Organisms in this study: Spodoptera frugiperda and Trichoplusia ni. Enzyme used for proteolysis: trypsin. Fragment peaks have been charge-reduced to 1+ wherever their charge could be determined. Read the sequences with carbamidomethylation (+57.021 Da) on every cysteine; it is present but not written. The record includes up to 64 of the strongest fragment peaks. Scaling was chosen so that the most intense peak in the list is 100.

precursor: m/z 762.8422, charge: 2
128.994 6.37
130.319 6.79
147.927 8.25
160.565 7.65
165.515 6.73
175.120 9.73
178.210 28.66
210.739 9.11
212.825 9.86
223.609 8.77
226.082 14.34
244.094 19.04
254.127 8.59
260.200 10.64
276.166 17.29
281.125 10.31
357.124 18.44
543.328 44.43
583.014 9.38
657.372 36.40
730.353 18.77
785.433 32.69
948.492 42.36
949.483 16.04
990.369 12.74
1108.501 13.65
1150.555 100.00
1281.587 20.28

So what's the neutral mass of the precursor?
It is 1523.670 Da, since (m/z − 1.00728) × 2 gives that value.

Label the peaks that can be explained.
- 175.120: y1 +R
- 276.166: y2 +T
- 543.328: y5 +PAV
- 657.372: y6 +N
- 785.433: y7 +Q
- 948.492: y8 +Y
- 1150.555: y10 +SD
- 1281.587: y11 +M
- 244.094: b2 +EN
- 226.082: b2-H2O
- 357.124: b3-H2O

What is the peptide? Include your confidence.
* ENMSDYQNPAVTR - very strong